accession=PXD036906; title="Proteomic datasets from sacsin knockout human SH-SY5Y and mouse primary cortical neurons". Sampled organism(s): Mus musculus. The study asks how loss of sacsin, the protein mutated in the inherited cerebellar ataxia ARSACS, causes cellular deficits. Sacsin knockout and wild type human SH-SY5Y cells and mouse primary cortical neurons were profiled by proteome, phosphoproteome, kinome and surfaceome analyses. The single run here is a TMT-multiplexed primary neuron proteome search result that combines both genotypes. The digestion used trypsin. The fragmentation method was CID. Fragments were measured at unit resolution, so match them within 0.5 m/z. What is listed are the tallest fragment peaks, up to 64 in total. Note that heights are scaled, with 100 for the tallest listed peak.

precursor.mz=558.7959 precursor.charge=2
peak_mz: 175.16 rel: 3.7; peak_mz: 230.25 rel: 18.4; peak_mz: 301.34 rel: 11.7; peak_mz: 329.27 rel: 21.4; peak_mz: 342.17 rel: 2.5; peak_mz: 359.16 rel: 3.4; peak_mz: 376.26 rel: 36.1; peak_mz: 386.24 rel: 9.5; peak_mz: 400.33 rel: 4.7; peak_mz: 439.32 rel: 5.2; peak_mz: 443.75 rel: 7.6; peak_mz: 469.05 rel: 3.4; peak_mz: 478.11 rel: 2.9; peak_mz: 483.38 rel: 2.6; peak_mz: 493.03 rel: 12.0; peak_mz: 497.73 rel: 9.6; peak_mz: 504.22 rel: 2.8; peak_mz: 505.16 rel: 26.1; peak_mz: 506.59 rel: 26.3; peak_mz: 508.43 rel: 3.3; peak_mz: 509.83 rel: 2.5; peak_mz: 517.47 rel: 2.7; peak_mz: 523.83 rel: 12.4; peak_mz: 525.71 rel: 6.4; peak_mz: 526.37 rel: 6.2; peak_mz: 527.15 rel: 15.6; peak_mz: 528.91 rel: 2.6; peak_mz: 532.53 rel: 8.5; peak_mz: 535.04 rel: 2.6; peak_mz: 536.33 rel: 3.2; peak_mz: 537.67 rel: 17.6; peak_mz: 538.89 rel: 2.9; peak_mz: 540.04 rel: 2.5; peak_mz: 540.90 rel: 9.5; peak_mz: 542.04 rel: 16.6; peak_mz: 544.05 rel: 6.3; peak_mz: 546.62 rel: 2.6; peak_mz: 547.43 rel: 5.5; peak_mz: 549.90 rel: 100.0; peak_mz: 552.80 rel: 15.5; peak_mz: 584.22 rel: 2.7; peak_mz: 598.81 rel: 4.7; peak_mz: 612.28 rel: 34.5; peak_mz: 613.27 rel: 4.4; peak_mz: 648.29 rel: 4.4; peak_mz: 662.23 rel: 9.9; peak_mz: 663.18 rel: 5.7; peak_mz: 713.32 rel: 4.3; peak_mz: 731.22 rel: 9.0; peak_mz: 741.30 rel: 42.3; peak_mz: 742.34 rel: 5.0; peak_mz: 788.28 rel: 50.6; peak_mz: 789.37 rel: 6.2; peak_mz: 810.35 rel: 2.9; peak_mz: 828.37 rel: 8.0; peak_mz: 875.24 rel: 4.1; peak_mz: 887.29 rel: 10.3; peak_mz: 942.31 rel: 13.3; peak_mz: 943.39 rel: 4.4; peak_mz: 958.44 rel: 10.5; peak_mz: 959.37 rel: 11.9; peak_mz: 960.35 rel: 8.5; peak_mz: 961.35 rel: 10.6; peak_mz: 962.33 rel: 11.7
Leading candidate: (+229.16)-VGPEESNR
Confidence: 99%
Precursor mass error: -0.1 ppm
Matched intensity: 52%
Bond coverage: 7 of 7
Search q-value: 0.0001
Protein: Rab effector MyRIP (Myrip, Q8K3I4)
Location: 529-536
Measured neutral mass: 1115.577 Da
Order not shown by the fragments: none
Assigned peaks: [(175.16, "y1"), (329.27, "b1"), (359.16, "y3-NH3"), (376.26, "y3"), (386.24, "b2"), (483.38, "b3"), (505.16, "y4"), (549.90, "p-H2O^2"), (612.28, "b4"), (613.27, "b4+i"), (731.22, "y6"), (741.30, "b5"), (742.34, "b5+i"), (788.28, "y7"), (789.37, "y7+i"), (810.35, "b6-H2O"), (828.37, "b6"), (942.31, "b7"), (943.39, "b7+i")]